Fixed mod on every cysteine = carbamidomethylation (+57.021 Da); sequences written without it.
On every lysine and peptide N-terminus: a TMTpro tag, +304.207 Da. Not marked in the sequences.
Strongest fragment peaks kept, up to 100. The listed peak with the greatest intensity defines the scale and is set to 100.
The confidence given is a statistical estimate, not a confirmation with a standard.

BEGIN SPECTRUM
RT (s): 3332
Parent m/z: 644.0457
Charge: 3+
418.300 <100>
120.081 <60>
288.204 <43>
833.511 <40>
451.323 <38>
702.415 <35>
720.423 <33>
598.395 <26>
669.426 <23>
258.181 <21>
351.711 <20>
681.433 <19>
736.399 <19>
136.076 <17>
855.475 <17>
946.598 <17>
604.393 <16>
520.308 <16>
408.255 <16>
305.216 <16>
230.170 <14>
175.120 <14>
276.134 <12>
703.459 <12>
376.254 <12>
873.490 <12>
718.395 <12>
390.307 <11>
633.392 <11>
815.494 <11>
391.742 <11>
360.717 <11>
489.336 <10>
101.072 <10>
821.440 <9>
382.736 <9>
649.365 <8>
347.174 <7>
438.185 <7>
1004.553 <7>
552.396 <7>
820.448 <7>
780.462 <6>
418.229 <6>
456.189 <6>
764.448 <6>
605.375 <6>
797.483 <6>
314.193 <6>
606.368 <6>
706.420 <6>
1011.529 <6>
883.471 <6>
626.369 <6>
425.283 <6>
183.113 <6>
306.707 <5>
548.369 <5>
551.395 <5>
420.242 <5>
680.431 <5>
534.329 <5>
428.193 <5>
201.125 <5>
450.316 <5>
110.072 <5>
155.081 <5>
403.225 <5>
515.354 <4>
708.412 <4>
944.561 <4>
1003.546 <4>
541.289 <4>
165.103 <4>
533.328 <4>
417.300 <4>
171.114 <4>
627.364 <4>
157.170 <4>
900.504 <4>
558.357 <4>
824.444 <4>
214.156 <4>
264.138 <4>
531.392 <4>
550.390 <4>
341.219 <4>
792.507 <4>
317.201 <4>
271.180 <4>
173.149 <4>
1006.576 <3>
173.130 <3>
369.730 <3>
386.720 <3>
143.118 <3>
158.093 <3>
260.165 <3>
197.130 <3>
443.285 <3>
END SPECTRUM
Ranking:
1. LPPCTIFQAFK (99%)
Modified residues: only the fixed ones; Elemental formula: C79[13C]14H146N16[15N]4O21S; Calculated monoisotopic mass: 1929.1043 Da; Error: +5.7 ppm; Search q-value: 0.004; Protein match: Nitric oxide synthase 1 (Nos1, Q9Z0J4); Neutral mass: 1929.115 Da; Order taken from the database: P3-T5
Marked peaks: 101.072 (imm(Q)); 120.081 (imm(F)); 305.216 (cleaved tag); 347.174 (int FQA); 390.307 (a1); 418.300 (b1); 451.323 (y1); 515.354 (b2); 598.395 (y2); 669.426 (y3); 780.462 (y4-NH3); 797.483 (y4); 855.475 (b5-H2O); 873.490 (b5); 944.561 (y5)

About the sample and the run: Organism of origin: Mus musculus. The sample: material: medial prefrontal cortex. Protein cleavage by trypsin. Data were collected on Orbitrap Fusion Lumos.